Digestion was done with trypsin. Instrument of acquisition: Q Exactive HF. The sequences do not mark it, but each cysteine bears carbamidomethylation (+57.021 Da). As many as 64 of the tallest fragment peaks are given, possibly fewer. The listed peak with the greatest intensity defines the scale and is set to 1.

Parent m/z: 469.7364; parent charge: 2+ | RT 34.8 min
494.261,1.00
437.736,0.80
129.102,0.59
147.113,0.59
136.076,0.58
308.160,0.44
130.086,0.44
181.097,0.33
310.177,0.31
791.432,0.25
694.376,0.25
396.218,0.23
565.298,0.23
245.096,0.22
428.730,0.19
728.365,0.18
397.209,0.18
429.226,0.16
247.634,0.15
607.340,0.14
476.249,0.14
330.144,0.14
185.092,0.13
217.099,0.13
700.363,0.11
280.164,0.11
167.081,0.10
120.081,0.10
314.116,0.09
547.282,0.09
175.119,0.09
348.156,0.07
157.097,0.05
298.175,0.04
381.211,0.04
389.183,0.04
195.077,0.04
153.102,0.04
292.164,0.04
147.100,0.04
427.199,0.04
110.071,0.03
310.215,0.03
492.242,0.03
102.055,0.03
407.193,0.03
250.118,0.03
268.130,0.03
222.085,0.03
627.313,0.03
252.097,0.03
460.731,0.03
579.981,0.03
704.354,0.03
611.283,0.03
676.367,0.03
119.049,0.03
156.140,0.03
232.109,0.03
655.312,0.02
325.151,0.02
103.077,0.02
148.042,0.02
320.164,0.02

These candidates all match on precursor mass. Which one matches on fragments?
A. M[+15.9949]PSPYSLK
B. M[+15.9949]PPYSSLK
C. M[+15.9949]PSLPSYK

It's C: M[+15.9949]PSLPSYK. Per candidate, the matched b and y ions number 6 for A, 5 for B and 10 for C.

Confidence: near certain
Ions assigned: 129.102 y1-H2O, 130.086 y1-NH3, 136.076 imm. Y, 147.113 y1, 157.097 int PS-CO, 167.081 int PS-H2O, 181.097 b2-CH4SO, 185.092 int PS, 217.099 a2, 245.096 b2, 247.634 y4 2+, 268.130 b3-CH4SO, 280.164 int PSL-H2O, 292.164 y2-H2O, 298.175 int PSL, 310.177 y2, 314.116 b3-H2O, 330.144 int PSY-H2O, 348.156 int PSY, 381.211 b4-CH4SO, 396.218 y7 2+, 397.209 y3, 427.199 b4-H2O, 437.736 prec-CH4SO 2+, 460.731 prec-H2O 2+, 476.249 y4-H2O, 494.261 y4, 565.298 b6-CH4SO, 607.340 y5, 611.283 b6-H2O, 676.367 y6-H2O, 694.376 y6, 728.365 b7-CH4SO, 791.432 y7